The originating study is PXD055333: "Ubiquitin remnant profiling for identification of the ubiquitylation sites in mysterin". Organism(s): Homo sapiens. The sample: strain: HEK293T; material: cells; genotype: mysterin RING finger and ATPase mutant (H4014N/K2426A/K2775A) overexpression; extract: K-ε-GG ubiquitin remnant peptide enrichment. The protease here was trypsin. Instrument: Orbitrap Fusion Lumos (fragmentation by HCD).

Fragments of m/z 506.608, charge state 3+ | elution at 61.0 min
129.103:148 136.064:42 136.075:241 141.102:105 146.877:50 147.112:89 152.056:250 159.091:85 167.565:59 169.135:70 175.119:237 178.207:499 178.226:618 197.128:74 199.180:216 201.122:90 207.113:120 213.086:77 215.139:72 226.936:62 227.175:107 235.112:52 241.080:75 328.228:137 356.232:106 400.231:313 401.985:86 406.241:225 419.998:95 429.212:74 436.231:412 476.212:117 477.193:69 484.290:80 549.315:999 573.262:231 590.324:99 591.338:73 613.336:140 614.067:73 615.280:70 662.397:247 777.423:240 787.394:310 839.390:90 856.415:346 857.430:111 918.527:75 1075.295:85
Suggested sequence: K(+114.04)IQEQDIINFR [99%]
PTMs: a diglycine remnant of ubiquitin on K1 | Elemental formula: C66H108N20O21 | Calculated monoisotopic mass: 1516.7998 Da | Backbone bonds with an ion: 8 of 10 | Measured neutral mass: 1516.802 Da
Assignments:
y1	175.119
y3	436.231
y4	549.315
y5	662.397
y6	777.423
b2	356.232
b3	484.290
b4	613.336
b6	856.415
b6-NH3	839.390
a2	328.228